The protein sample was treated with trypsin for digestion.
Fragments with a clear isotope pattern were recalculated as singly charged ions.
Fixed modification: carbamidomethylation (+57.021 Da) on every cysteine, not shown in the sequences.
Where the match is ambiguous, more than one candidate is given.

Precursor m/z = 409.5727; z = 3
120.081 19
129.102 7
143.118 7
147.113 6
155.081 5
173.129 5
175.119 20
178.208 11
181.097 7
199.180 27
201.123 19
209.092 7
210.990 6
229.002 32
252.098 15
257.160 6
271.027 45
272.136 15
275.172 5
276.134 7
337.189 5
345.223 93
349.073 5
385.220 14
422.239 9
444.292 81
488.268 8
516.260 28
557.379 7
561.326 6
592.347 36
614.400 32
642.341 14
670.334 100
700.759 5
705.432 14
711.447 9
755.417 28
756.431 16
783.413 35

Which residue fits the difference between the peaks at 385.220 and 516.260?
Difference 131.040, in line with methionine (M) (residue mass 131.040).

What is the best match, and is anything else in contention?
DRLMPGLVGLR (99%)

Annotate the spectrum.
PG internal = 155.081, y1 = 175.119, b2 = 272.136, y3 = 345.223, b3 = 385.220, y4 = 444.292, a4 = 488.268, b4 = 516.260, y5 = 557.379, y6 = 614.400, a6 = 642.341, b6 = 670.334, y7 = 711.447, b7 = 783.413

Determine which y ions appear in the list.
y1, y3, y4, y5, y6 and y7.

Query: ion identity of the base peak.
m/z: 670.334 | Ion: b6 | Description: the first 6 residues (DRLMPG), charge 1+